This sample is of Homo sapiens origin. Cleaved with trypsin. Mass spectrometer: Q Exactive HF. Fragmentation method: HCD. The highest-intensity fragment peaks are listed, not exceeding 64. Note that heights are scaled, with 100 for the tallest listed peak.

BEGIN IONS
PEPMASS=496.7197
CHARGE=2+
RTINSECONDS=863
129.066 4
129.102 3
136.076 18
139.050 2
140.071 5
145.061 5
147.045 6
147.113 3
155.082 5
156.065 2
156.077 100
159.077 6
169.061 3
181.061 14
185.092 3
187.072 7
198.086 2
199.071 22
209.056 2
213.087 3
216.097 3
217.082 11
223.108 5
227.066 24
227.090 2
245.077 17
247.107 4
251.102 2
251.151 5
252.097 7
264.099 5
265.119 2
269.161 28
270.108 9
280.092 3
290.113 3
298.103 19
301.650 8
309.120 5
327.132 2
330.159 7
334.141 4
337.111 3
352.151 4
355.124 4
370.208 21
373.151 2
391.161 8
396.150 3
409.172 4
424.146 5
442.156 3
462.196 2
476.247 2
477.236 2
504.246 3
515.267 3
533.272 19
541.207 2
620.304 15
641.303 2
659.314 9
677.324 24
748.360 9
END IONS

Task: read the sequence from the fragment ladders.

The neutral mass of the precursor (m/z 496.7197, 2+) is 991.425 Da.

y ions in order from the C-terminus, measured from water plus a proton (19.018):
y1 156.077: +137.059 = H
y2 269.161: +113.084 = L/I
y3 370.208: +101.047 = T
y4 533.272: +163.064 = Y
y5 620.304: +87.032 = S
y6 677.324: +57.020 = G
y7 748.360: +71.036 = A
Mass difference, last y ion to MH+: 244.07 = a gap that may be D + E, or M(+15.99) + P (this step gives no order)

Putting the steps together: {244.07}AGSYTLH. This is not a full sequence. Mass does not tell L from I, so L stands for either.

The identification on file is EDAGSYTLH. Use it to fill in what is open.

The gap of 244.07 is ED, calculated 244.070.
Calculated mass 991.425 Da; observed 991.425 Da.

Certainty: 99%
Fragment annotation: 156.08: y1; 269.16: y2; 677.32: y6; 227.07: b2-18; 370.21: y3; 298.10: b3-18; 533.27: y4; 136.08: Imm-Y; 245.08: b2; 620.30: y5; 217.08: a2; 748.36: y7; 659.31: y6-18; 301.65: y5-18^2; 330.16: y6-18^2; 187.07: internal-DA; 159.08: internal-DA-28; 145.06: internal-GS; 223.11: internal-SY-28; 251.15: y2-18; 334.14: internal-SYT-18; 352.15: internal-SYT; 355.12: b4-18; 129.07: internal-AG; 409.17: internal-GSYT; 247.11: internal-YT-18; 442.16: b5-18; 216.10: internal-AGS; 251.10: internal-SY; 265.12: internal-YT; 198.09: internal-AGS-18